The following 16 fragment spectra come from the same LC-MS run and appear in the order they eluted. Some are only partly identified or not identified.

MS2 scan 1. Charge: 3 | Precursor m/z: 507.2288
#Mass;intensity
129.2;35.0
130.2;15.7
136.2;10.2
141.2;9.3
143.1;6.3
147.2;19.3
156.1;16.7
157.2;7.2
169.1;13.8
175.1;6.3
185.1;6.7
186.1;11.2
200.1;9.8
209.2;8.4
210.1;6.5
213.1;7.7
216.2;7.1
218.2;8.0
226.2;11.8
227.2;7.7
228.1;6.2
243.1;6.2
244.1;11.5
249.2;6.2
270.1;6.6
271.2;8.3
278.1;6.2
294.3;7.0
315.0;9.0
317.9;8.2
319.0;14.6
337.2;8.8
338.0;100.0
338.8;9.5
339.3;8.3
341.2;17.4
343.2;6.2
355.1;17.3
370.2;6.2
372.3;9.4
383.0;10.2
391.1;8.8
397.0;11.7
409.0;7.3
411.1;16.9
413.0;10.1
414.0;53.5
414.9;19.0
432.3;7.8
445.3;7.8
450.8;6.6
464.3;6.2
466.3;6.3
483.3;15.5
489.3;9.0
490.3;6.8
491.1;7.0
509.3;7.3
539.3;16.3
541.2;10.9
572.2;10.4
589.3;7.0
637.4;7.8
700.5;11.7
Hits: not identified

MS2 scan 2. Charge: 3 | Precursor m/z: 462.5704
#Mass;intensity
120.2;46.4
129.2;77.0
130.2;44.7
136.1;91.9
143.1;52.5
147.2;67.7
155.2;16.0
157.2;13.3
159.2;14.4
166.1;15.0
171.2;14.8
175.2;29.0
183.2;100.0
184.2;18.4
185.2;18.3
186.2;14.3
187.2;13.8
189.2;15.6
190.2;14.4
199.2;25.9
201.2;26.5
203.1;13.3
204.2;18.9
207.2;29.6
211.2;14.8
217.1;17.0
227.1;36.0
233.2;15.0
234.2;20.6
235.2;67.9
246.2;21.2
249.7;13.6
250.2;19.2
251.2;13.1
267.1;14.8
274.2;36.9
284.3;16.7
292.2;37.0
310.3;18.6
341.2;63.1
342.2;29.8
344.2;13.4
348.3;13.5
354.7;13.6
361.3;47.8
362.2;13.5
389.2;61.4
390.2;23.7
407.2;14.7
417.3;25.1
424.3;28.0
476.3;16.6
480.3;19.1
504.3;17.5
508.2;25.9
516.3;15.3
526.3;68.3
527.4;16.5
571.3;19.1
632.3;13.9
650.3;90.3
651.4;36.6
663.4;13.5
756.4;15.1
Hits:
1. HPGPHPIPENYK	99%
Error: +0.4 ppm; From protein: Nucleoprotein TPR isoform X1 (LOC413792, A0A7M7MP33)
Marked peaks: {"y(1)-H2O": 129.2, "imm Y": 136.1, "y(1)": 147.2, "b(2)-H2O": 217.1, "b(2)": 235.2, "b(3)-H2O": 274.2, "b(3)": 292.2, "y(2)": 310.3, "b(4)": 389.2, "y(3)": 424.3, "b(5)-H2O": 508.2, "b(5)": 526.3, "b(5) iso1": 527.4, "y(5)-H2O": 632.3, "y(5)": 650.3, "y(5) iso1": 651.4}

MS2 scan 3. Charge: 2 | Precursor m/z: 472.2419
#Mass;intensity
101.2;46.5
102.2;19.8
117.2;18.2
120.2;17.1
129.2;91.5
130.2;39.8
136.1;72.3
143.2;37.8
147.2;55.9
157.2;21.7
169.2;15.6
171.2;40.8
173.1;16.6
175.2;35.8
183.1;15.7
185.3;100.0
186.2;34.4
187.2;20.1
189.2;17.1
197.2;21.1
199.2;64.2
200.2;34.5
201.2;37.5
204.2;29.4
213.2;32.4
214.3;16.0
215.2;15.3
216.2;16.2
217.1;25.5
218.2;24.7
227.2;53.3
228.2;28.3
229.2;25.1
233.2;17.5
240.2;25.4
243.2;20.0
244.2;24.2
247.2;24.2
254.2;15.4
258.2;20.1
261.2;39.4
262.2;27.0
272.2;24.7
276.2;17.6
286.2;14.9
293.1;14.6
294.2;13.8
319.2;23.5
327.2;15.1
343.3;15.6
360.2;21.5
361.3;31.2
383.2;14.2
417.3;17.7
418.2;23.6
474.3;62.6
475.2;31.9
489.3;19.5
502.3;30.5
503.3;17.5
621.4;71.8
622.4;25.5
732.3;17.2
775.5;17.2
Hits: none found

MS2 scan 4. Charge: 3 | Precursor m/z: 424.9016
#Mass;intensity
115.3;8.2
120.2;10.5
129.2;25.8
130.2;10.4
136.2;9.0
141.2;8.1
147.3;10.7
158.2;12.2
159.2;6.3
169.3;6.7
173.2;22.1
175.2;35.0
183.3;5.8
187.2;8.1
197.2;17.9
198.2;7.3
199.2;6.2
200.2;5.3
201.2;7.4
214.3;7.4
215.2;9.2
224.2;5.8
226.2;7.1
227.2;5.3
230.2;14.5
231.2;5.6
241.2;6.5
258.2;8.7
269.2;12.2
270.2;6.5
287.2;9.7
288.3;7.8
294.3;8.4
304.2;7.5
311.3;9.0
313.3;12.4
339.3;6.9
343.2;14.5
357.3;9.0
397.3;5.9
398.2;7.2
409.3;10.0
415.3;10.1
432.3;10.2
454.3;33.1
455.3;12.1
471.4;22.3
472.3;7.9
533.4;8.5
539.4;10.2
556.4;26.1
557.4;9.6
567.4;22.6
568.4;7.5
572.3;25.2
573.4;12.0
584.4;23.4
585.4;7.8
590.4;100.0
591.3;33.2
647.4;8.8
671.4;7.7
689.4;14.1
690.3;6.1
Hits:
1. KLDNIVGTQER	99%
Error: -0.3 ppm; From protein: Protein ERGIC-53 (550798, A0A7M7LRS3)
Marked peaks: {"y(1)-NH3": 158.2, "y(1)": 175.2, "a(2)": 214.3, "b(2)-H2O": 224.2, "y(2)": 304.2, "b(3)-H2O": 339.3, "b(3)": 357.3, "y(3)": 432.3, "b(4)-NH3": 454.3, "b(4)-NH3 iso1": 455.3, "b(4)": 471.4, "b(4) iso1": 472.3, "y(4)": 533.4, "b(5)": 584.4, "b(5) iso1": 585.4, "y(5)": 590.4, "y(5) iso1": 591.3, "y(6)-H2O": 671.4, "y(6)": 689.4, "y(6) iso1": 690.3}

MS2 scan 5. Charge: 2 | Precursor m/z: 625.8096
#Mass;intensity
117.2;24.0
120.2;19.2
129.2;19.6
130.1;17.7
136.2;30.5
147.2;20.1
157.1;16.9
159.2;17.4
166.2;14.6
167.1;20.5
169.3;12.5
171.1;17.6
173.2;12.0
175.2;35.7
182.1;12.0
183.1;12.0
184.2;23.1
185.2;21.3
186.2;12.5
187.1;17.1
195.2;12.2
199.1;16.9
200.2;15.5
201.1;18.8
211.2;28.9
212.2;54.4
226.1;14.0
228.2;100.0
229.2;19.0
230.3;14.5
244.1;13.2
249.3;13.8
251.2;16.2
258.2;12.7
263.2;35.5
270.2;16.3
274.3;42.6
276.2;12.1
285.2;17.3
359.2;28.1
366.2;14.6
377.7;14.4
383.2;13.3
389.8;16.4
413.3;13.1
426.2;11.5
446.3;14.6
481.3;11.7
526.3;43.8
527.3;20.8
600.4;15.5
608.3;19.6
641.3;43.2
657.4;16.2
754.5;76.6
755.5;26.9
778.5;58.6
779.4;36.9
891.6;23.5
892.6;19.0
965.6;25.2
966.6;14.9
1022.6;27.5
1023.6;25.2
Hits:
1. ADVPNPGPNDVR	95%
Error: -0.4 ppm; From protein: Uncharacterized protein LOC410167 (LOC410167, A0A7M7R638)
Marked peaks: {"a(2)": 159.2, "b(2)-H2O": 169.3, "y(1)": 175.2, "b(2)": 187.1, "a(3)": 258.2, "y(2)": 274.3, "b(4)": 383.2, "y(5)": 600.4, "y(6)": 657.4, "y(7)": 754.5, "y(7) iso1": 755.5, "y(9)": 965.6, "y(9) iso1": 966.6}

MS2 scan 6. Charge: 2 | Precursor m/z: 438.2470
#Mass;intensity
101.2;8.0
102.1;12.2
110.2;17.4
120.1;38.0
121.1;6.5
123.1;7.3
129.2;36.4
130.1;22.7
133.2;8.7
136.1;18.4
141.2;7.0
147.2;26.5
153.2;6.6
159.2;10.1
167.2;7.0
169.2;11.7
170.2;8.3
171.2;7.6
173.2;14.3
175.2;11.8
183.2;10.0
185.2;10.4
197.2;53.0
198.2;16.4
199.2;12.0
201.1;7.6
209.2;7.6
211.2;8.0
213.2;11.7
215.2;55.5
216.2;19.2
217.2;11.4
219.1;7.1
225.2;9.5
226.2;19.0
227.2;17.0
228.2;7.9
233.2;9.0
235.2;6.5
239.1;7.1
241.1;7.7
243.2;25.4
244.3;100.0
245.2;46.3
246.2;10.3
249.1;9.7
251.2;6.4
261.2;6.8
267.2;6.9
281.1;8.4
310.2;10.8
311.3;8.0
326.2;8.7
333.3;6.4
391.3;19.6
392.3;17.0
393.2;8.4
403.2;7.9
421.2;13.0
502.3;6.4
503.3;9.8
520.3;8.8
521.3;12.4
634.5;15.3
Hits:
1. EILEFPK	85%
Error: -0.7 ppm; From protein: Adenylate kinase (551523, A0A7M7RAT2)
Marked peaks: {"a(1)": 102.1, "imm F": 120.1, "y(1)-H2O": 129.2, "y(1)": 147.2, "a(2)": 215.2, "b(2)-H2O": 225.2, "b(2)": 243.2, "y(2)": 244.3, "y(3)": 391.3, "y(4)-H2O": 502.3, "y(4)-NH3": 503.3, "y(4)": 520.3}

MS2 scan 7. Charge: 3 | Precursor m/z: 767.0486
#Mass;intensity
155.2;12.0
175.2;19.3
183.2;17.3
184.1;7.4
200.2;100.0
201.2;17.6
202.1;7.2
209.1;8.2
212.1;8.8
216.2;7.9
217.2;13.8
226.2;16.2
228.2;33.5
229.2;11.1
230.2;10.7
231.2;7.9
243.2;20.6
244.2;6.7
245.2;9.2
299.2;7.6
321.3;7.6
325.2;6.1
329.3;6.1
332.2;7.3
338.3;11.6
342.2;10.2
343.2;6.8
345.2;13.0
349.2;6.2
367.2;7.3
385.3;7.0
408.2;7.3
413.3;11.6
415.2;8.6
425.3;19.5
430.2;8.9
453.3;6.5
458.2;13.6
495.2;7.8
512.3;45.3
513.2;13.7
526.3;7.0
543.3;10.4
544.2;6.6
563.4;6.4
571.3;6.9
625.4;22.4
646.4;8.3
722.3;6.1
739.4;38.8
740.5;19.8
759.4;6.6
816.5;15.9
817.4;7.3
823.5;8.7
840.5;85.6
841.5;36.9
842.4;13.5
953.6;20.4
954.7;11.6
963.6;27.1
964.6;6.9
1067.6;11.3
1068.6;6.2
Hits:
1. NINKPFSTESNNLTNLSSYR	99%
Error: -0.0 ppm; From protein: Large ribosomal subunit protein eL28 (552774, A0A7M7ILV3)
Marked peaks: {"y(1)": 175.2, "a(2)": 200.2, "b(2)": 228.2, "y(2)-NH3": 321.3, "b(3)-NH3": 325.2, "y(2)": 338.3, "b(3)": 342.2, "y(3)-NH3": 408.2, "y(3)": 425.3, "b(4)-NH3": 453.3, "y(4)-NH3": 495.2, "y(4)": 512.3, "y(4) iso1": 513.2, "y(5)": 625.4, "y(6)": 739.4, "y(6) iso1": 740.5, "y(7)-NH3": 823.5, "y(7)": 840.5, "y(7) iso1": 841.5, "y(8)": 953.6, "y(8) iso1": 954.7, "y(9)": 1067.6, "y(9) iso1": 1068.6}

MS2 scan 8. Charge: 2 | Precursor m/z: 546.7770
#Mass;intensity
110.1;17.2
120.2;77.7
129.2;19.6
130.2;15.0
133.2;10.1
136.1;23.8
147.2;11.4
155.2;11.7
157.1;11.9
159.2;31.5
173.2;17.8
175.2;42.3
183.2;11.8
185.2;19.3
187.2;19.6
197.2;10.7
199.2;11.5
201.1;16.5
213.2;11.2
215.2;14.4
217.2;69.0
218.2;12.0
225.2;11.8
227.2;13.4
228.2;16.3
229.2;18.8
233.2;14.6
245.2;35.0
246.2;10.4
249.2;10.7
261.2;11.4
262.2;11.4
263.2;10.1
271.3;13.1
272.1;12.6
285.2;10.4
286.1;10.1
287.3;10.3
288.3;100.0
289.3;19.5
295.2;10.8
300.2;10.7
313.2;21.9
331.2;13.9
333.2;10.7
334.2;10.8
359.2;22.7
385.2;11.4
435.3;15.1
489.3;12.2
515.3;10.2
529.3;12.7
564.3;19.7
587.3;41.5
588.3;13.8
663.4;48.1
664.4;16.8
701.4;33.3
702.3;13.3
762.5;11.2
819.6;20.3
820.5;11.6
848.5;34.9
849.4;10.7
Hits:
1. FPFNPSDIR	85%
Error: -0.5 ppm; From protein: Unconventional myosin-Va isoform X1 (LOC726456, A0A7M7MT05)
Marked peaks: {"y(1)-H2O": 157.1, "y(1)": 175.2, "a(2)": 217.2, "b(2)-H2O": 227.2, "b(2)": 245.2, "y(2)": 288.3, "b(4)-NH3": 489.3, "y(5)": 587.3, "y(5) iso1": 588.3, "y(6)": 701.4, "y(6) iso1": 702.3, "y(7)": 848.5, "y(7) iso1": 849.4}

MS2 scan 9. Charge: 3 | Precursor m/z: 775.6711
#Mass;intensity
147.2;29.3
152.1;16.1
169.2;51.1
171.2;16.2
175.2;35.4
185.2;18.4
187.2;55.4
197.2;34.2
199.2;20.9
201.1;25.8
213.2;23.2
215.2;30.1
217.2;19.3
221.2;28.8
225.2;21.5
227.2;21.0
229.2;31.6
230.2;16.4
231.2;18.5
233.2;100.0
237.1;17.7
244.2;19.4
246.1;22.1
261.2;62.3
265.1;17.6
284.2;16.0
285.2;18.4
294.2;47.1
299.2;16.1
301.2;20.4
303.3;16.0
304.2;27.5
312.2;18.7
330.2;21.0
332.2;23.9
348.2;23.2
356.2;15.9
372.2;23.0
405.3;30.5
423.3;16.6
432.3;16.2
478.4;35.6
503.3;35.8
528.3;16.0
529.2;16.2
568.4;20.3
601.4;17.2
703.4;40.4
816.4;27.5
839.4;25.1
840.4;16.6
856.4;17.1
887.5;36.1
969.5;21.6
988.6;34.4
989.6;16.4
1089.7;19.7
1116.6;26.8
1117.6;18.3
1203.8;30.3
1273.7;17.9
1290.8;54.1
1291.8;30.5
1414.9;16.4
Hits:
1. LTQSFHYYEGMEGNNMEFK	55%
Marked peaks: {"y(1)": 147.2, "a(2)": 187.2, "b(2)-H2O": 197.2, "b(2)": 215.2, "y(2)": 294.2, "y(3)": 423.3, "y(7)": 839.4, "y(7) iso1": 840.4}

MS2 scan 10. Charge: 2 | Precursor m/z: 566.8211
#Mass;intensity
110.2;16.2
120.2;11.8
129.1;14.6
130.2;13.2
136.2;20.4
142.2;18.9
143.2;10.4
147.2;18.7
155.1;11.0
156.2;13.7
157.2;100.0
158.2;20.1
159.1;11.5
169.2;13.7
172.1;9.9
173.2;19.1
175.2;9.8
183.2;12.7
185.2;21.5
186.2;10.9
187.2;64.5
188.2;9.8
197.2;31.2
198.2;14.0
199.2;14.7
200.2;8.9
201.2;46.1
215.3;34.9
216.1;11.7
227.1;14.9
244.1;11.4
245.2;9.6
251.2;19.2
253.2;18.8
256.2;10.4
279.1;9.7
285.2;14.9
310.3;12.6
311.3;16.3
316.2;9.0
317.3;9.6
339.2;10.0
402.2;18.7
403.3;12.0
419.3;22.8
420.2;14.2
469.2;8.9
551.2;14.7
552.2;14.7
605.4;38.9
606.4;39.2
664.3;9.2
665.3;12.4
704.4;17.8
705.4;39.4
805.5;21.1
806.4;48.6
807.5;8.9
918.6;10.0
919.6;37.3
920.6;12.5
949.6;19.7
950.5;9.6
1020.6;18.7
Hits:
1. ITLTVGEPFR	95%
Error: -1.0 ppm; From protein: Basement membrane-specific heparan sulfate proteoglycan core protein isoform X32 (LOC409722, A0A7M7MMJ1)
Marked peaks: {"imm F": 120.2, "y(1)-H2O": 157.2, "y(1)": 175.2, "a(2)": 187.2, "b(2)-H2O": 197.2, "b(2)": 215.3, "b(3)-H2O": 310.3, "y(3)-NH3": 402.2, "y(3)": 419.3, "y(5)": 605.4, "y(6)": 704.4, "y(7)": 805.5, "y(8)": 918.6}

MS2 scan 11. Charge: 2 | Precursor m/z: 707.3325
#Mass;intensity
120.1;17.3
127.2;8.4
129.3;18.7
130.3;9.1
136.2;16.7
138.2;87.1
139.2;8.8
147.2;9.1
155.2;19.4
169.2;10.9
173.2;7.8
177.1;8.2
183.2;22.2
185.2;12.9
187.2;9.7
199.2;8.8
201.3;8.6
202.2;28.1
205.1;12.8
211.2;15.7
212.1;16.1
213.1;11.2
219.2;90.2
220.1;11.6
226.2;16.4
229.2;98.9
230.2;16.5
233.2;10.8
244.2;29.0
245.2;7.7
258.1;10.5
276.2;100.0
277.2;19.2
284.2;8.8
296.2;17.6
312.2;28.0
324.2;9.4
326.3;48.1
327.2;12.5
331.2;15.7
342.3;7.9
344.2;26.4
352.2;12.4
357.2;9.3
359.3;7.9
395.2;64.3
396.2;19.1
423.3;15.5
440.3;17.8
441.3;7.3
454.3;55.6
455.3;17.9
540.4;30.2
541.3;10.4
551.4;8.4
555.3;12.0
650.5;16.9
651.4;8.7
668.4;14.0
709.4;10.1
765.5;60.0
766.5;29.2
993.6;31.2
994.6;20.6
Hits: no confident match

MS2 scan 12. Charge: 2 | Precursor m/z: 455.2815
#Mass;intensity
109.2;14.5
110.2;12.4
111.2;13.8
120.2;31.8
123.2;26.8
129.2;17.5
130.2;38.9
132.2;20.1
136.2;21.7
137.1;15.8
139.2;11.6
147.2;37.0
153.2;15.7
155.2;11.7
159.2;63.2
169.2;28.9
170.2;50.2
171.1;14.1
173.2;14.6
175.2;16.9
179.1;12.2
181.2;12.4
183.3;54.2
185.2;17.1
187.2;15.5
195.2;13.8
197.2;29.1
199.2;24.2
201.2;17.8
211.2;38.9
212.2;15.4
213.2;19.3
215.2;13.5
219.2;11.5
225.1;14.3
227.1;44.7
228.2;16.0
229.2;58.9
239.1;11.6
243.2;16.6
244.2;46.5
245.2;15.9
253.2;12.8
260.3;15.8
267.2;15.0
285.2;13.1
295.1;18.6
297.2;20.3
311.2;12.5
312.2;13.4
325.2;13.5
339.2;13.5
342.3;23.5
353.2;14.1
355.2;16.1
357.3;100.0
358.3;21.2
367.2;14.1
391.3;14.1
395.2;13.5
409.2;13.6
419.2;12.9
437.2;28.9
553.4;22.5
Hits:
1. WGIPVPIK	85%
Error: +0.1 ppm; From protein: Methionine--tRNA ligase, cytoplasmic (413796, A0A7M7R9W2)
Marked peaks: {"y(1)-H2O": 129.2, "y(1)": 147.2, "y(2)-NH3": 243.2, "b(2)": 244.2, "y(2)": 260.3, "b(3)-H2O": 339.2, "b(3) or y(3)": 357.3, "y(5) or b(5)": 553.4}

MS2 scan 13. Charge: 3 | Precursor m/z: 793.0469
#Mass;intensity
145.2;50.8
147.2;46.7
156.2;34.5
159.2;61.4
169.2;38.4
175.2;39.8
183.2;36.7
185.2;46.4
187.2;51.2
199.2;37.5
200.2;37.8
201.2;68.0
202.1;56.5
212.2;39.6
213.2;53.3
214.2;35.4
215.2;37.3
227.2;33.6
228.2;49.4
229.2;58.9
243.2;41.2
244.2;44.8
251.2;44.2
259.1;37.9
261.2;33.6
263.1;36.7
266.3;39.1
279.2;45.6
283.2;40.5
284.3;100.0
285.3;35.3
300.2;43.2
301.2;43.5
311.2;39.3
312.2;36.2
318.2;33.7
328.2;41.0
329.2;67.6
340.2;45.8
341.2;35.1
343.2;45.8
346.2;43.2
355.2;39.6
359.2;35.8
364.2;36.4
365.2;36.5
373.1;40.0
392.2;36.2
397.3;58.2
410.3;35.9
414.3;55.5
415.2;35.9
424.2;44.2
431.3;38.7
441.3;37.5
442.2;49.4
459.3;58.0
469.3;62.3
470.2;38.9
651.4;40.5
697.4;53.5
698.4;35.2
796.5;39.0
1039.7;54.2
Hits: unknown

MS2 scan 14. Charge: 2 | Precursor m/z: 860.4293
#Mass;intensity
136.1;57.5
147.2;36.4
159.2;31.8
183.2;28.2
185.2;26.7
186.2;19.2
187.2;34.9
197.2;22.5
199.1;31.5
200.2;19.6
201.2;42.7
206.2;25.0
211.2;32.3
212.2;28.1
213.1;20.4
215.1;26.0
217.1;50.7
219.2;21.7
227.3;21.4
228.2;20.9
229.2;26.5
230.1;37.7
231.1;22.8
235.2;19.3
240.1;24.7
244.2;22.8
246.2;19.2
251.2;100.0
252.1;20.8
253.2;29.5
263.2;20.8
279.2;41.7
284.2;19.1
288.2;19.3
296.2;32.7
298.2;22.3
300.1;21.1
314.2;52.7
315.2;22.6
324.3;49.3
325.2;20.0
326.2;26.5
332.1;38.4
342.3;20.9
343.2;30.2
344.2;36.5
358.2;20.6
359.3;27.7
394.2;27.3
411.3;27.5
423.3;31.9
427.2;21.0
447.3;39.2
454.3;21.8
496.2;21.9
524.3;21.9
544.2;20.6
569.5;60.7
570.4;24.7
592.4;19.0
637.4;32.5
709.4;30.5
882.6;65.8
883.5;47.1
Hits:
1. MFDTDDIPSEPILVK	95%
Error: +0.2 ppm; From protein: Protein O-mannosyl-transferase 2 (551578, A0A7M7R7Q4)
Marked peaks: {"y(1)": 147.2, "y(2)-NH3": 229.2, "y(2)": 246.2, "a(2)": 251.2, "b(2)": 279.2, "y(3)-NH3": 342.3, "y(3)": 359.3, "b(3)": 394.2, "y(5)": 569.5, "y(5) iso1": 570.4, "b(5)-H2O": 592.4, "y(8)": 882.6, "y(8) iso1": 883.5}

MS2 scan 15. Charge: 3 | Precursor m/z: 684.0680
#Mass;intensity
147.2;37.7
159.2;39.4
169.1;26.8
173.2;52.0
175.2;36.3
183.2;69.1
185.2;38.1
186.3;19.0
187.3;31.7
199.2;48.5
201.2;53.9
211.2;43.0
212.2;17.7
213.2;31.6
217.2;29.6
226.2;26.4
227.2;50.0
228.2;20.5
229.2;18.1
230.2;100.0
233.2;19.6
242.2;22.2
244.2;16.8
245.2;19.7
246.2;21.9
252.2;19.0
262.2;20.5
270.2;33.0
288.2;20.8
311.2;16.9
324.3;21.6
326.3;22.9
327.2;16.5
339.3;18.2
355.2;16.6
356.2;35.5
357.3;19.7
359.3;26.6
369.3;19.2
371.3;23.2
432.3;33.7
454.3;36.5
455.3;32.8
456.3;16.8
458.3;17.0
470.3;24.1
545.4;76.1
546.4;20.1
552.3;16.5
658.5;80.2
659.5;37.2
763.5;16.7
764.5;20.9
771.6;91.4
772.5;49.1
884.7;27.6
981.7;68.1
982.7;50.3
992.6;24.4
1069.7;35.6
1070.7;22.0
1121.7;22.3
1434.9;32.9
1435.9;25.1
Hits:
1. VTSVTKPAGLDPLLILQER	99%
Error: -0.6 ppm; From protein: ATP-dependent helicase brm (LOC551881, A0A7M7MSJ5)
Marked peaks: {"a(2)": 173.2, "y(1)": 175.2, "b(2)-H2O": 183.2, "b(2)": 201.2, "b(3)-H2O": 270.2, "b(3)": 288.2, "a(4)": 359.3, "b(4)-H2O": 369.3, "y(3)": 432.3, "b(5)-H2O": 470.3, "y(4)": 545.4, "y(4) iso1": 546.4, "y(5)": 658.5, "y(5) iso1": 659.5, "y(6)": 771.6, "y(6) iso1": 772.5, "y(7)": 884.7, "y(8)": 981.7, "y(8) iso1": 982.7, "b(11)": 1069.7, "b(11) iso1": 1070.7, "y(13)": 1434.9, "y(13) iso1": 1435.9}

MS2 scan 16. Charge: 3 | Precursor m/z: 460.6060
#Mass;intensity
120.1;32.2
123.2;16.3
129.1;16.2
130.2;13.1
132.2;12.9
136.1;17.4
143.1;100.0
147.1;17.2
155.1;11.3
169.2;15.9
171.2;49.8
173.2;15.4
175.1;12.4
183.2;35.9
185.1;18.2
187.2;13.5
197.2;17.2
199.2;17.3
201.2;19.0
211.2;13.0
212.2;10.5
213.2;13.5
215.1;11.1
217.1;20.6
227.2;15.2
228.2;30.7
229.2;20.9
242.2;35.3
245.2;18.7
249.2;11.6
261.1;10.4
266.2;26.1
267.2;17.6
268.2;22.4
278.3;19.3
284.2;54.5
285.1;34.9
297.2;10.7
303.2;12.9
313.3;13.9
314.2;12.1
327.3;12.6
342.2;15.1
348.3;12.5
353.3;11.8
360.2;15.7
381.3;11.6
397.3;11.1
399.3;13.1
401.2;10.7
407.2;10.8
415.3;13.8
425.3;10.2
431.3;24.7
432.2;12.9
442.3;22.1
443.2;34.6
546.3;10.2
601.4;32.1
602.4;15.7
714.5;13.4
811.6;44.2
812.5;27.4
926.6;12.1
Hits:
1. VAGLLDPLGLFHK	99%
Error: -0.8 ppm; From protein: Fibroin heavy chain isoform X1 (LOC726750, A0A7M7GTK9)
Marked peaks: {"imm F": 120.1, "y(1)-H2O": 129.1, "a(2)": 143.1, "y(1)": 147.1, "b(2)": 171.2, "b(3)": 228.2, "y(2)-H2O": 266.2, "y(2)": 284.2, "a(4)": 313.3, "y(3)": 431.3, "y(5)": 601.4, "y(5) iso1": 602.4, "y(6)": 714.5, "y(7)": 811.6, "y(7) iso1": 812.5, "y(8)": 926.6}

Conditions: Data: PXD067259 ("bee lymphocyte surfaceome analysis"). This sample is of Apis mellifera origin. Experimental condition: material: hemocytes; extract: cell-surface tryptic shaving peptides. Proteins were digested with trypsin. Run on Orbitrap Exploris 240, fragmented with HCD. Expect fragment mass errors of up to 0.5 m/z.